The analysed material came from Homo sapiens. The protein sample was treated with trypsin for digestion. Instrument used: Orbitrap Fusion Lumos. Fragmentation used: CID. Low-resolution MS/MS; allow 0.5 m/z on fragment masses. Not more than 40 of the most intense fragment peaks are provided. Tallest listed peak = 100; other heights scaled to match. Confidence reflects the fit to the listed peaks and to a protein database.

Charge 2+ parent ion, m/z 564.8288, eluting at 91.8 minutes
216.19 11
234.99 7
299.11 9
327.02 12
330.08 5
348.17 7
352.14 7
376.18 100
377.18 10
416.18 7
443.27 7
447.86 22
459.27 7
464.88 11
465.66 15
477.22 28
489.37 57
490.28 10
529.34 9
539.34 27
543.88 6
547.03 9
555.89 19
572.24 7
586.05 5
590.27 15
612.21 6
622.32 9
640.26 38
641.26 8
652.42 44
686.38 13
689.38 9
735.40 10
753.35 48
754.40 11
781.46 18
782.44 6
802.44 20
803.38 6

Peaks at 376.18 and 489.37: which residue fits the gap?
Gap: 113.19 | Match: leucine or isoleucine (L/I) | Residue mass: 113.08

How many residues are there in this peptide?
7 residues long.

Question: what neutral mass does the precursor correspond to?
First m/z − 1.00728, then × 2: 1127.643 Da.

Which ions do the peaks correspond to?
y1+ (376.18) | y2+ (489.37) | y3+ (652.42) | y4+ (781.46) | y5++ (447.86) | b2+ (234.99) | b3+ (348.17) | b4+ (477.22) | b5+ (640.26) | b6+ (753.35) | b3-H2O+ (330.08) | b4-H2O+ (459.27) | b5-H2O+ (622.32) | b6-H2O+ (735.40) | a5+ (612.21) | prec-H2O++ (555.89) | y1+ M+1 (377.18) | y2+ M+1 (490.28) | b5+ M+1 (641.26) | b6+ M+1 (754.40) | y4+ M+1 (782.44)

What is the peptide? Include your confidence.
#1 SFIEYIK[TMT6plex], probability 0.99

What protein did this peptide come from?
Kinesin-like protein KIF1A (KIF1A, Q12756), residues 1062 to 1068.

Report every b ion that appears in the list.
b2, b3, b4, b5 and b6.

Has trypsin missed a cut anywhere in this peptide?
It has none.

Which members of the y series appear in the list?
y1, y2, y3, y4 and y5.